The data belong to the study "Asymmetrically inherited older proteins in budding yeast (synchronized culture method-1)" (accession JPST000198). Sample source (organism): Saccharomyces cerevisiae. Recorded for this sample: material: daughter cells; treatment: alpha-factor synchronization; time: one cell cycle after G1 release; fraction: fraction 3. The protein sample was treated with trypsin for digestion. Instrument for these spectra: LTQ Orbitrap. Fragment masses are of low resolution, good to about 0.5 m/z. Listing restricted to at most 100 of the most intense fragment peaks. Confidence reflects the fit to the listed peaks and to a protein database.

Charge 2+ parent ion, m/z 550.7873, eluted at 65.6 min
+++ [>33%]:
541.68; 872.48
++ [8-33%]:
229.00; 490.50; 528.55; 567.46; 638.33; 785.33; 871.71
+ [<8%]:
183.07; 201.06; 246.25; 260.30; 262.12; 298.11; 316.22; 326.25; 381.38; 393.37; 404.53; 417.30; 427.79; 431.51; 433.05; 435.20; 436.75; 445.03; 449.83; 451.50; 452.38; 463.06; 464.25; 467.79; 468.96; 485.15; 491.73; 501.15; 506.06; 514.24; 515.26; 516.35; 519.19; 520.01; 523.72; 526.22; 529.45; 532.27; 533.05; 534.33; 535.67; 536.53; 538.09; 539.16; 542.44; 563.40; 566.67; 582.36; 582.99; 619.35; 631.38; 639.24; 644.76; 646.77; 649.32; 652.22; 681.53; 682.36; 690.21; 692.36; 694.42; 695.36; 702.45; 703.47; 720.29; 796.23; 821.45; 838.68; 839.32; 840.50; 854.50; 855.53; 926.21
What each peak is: {"y3": 381.38, "y4": 452.38, "y5": 567.46, "y6": 638.33, "y7": 785.33, "y8": 872.48, "y8^2": 436.75, "b2": 229.00, "b3": 316.22, "b4": 463.06, "b5": 534.33, "b7": 720.29, "y8-H2O": 854.50, "b5-H2O": 516.35, "b7-H2O": 702.45, "a2": 201.06, "prec-H2O^2": 541.68, "y6+i": 639.24, "y8-H2O+i": 855.53}
Plausible peptides:
- VESFADALSR(+6), 99%
Molecular formula: C41[13C]6H75N13O17; Source protein: Protein SNQ2 (SNQ2, P32568); Protein positions: 78-87; Observed mass: 1099.560 Da; Stretches of unproven order: V1-E2, L8-R10